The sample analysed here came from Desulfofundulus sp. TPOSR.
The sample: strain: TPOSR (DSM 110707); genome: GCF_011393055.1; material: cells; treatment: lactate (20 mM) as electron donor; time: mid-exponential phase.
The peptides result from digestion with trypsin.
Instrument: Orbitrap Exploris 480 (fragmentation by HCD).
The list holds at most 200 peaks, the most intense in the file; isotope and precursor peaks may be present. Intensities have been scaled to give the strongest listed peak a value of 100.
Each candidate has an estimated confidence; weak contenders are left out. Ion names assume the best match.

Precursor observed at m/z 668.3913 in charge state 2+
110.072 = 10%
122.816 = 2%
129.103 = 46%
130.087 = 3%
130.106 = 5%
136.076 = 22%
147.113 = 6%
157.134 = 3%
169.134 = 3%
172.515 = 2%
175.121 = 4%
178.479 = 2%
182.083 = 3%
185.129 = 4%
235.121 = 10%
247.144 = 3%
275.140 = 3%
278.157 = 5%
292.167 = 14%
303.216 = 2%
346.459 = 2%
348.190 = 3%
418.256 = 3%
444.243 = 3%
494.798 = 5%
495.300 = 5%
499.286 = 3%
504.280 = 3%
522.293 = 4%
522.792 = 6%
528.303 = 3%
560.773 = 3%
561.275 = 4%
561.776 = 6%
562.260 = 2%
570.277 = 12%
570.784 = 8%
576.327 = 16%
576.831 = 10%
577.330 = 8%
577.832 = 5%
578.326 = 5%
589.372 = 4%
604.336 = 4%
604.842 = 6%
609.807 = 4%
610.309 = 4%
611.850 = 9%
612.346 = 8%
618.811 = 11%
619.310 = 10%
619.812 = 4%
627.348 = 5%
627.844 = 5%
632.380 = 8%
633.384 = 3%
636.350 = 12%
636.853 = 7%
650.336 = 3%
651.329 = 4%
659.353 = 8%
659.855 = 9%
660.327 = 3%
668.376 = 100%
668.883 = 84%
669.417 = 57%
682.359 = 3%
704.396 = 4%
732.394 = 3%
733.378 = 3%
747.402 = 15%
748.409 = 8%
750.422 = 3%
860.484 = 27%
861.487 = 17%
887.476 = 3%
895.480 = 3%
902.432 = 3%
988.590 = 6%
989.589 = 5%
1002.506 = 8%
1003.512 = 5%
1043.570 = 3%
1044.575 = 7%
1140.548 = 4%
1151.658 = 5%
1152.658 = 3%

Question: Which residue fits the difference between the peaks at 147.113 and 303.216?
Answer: The difference is 156.103, which corresponds to arginine (R), residue mass 156.101.

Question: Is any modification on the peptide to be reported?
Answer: Modifications to report: none.

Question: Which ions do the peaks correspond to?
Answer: y1 +K (147.113); y2 +R (303.216); y5 +SIE (632.380); y6 +D (747.402); y7 +L (860.484); y8 +K (988.590); y8^2 (494.798); y9 +Y (1151.658); y9^2 (576.327); y10^2 +A (611.850); b2 +LA (185.129); b3 +Y (348.190); b5 +KL (589.372); b6 +D (704.396); y1-H2O (129.103); y1-NH3 (130.087); b8-NH3 (887.476); b8-NH3^2 (444.243); a2 (157.134); imm Y (136.076); y1-H2O+i (130.106); y8^2+i (495.300); y9^2+i (576.831); y9^2+2i (577.330); y9^2+3i (577.832); y10^2+i (612.346); y5+i (633.384); y6+i (748.409); y7+i (861.487); y8+i (989.589); y9+i (1152.658)

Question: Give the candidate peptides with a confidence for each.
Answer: LAYKLDSIERK
ID confidence: 99%